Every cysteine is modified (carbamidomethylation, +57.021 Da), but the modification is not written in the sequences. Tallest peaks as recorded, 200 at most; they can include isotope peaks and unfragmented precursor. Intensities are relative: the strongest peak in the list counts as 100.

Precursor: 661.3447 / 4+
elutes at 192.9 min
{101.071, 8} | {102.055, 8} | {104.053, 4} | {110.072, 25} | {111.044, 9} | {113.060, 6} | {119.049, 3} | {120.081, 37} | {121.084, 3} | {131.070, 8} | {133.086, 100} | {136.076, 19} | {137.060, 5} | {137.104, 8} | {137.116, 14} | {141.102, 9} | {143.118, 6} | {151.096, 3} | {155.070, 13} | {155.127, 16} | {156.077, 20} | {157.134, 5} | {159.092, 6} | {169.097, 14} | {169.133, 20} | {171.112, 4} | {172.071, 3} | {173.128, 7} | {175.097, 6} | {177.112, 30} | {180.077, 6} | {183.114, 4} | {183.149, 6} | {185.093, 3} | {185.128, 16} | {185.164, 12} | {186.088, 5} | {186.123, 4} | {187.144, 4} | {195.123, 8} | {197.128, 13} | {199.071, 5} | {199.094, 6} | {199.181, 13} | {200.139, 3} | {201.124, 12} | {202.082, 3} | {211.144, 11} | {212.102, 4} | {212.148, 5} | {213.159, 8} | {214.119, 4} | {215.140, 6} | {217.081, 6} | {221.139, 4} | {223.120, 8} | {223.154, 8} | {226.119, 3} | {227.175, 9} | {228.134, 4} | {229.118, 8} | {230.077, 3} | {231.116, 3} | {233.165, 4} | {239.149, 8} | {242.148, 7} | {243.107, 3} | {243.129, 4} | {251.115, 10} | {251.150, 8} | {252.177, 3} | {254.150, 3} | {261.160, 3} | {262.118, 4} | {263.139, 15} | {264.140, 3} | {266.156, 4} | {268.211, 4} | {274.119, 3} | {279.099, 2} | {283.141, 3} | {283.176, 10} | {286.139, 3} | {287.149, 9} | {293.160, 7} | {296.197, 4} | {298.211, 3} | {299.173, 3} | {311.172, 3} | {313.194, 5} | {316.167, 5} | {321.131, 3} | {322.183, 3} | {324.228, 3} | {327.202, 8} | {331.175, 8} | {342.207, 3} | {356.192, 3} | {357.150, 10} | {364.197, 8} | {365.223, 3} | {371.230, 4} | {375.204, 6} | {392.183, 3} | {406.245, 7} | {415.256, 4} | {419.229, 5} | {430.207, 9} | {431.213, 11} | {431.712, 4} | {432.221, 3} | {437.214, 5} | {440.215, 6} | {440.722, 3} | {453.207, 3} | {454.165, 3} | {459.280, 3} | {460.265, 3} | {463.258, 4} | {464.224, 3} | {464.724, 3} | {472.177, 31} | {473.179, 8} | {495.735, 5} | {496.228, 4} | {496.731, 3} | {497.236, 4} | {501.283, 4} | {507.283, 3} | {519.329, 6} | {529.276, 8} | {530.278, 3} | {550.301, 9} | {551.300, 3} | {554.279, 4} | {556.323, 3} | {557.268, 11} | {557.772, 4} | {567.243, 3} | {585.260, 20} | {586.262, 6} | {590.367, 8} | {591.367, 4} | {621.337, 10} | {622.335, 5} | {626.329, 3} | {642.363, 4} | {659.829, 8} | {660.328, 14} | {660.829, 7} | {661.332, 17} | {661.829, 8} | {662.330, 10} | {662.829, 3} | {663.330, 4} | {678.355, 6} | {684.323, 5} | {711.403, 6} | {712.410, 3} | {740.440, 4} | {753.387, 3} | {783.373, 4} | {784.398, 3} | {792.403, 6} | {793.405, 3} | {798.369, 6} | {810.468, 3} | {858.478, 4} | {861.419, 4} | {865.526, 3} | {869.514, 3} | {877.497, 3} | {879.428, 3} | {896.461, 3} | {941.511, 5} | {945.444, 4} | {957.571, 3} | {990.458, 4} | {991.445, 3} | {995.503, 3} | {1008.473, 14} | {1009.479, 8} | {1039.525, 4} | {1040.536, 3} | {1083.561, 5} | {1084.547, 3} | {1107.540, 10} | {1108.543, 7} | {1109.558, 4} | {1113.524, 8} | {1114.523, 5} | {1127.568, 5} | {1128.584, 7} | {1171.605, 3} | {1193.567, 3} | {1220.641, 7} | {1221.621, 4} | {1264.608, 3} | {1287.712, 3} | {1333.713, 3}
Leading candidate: HIADLAGNSEVILPVPAFNVIN[+0.9840]GGSH (99%)
Mass error: -0.1 ppm | Bond coverage: 21 of 25 | Protein: Alpha-enolase (ENO1, P06733) | Protein's organism: Homo sapiens
Explained peaks: y1 156.077; y2 243.107; y4 357.150; y5 472.177; y6 585.260; y7 684.323; y8 798.369; y9 945.444; y11 1113.524; y11(2+) 557.268; b2 251.150; b3 322.183; b4 437.214; b5 550.301; b6 621.337; b6(2+) 311.172; b7 678.355; b8 792.403; b9 879.428; b9(2+) 440.215; b10 1008.473; b11 1107.540; b11(2+) 554.279; b12 1220.641; b13 1333.713; y5-H2O 454.165; y6-H2O 567.243; y9-H2O(2+) 464.224; b9-H2O 861.419; b9-H2O(2+) 431.213; b10-H2O 990.458; b10-NH3 991.445; b10-H2O(2+) 495.735; b10-NH3(2+) 496.228; a2 223.154; int GGS 202.082; int N[+0.9840]GG 230.077; int LAG 242.148; int IN[+0.9840]G 286.139; int PAF 316.167; int ILP 324.228; int NVI 327.202; int LAGN 356.192; int PAFN 430.207; int AFNV 432.221; int PAFNV 529.276; int PVPAFN 626.329; int PAFNVI 642.363; imm. E 102.055; imm. H 110.072; imm. F 120.081; imm. F 13C 121.084; b9-H2O(2+) 13C 431.712; y9-H2O(2+) 13C 464.724; y5 13C 473.179; b10-NH3(2+) 13C 496.731; int PAFNV 13C 530.278; b5 13C 551.300; y11(2+) 13C 557.772; y6 13C 586.262; b6 13C 622.335; b8 13C 793.405; b10 13C 1009.479; b11 13C 1108.543; y11 13C 1114.523

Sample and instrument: This sample is of Homo sapiens origin. The experiment used HCD for fragmentation.